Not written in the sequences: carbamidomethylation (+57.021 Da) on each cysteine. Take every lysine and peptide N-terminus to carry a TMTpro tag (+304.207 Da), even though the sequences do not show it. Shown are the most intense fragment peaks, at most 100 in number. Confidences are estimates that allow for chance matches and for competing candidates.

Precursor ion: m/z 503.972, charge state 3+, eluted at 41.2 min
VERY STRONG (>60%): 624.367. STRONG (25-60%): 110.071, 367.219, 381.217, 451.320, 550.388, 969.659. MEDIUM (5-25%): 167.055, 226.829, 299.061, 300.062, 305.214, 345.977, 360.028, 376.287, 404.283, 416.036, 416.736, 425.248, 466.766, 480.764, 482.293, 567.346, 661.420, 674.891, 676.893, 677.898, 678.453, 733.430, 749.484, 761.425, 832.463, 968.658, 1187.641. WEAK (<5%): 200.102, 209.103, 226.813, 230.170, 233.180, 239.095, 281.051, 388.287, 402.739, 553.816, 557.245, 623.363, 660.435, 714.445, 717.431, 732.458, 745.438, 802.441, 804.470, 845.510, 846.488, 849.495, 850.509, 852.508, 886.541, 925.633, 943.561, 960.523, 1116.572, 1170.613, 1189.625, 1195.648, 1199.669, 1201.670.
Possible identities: {"VYGHAQVK": 0.99}
Mods: only the fixed ones
Monoisotopic mass: 1508.8960 Da
Share of listed intensity explained: 63%
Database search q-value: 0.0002
Residues the ladder does not order: none
Assigned peaks:
| m/z | ion |
|---|---|
| 451.320 | y1 +K |
| 550.388 | y2 +V |
| 678.453 | y3 +Q |
| 749.484 | y4 +A |
| 886.541 | y5 +H |
| 943.561 | y6 +G |
| 553.816 | y7^2 +Y |
| 404.283 | b1 +V |
| 567.346 | b2 +Y |
| 624.367 | b3 +G |
| 761.425 | b4 +H |
| 381.217 | b4^2 |
| 832.463 | b5 +A |
| 416.736 | b5^2 |
| 960.523 | b6 +Q |
| 480.764 | b6^2 |
| 660.435 | y3-H2O |
| 661.420 | y3-NH3 |
| 732.458 | y4-NH3 |
| 376.287 | a1 |
| 733.430 | a4 |
| 804.470 | a5 |
| 200.102 | int(AQ) |
| 209.103 | int(HA) |
| 110.071 | imm(H) |
| 305.214 | cleaved tag |

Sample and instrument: Protease for the digest: trypsin. Run on Orbitrap Fusion Lumos.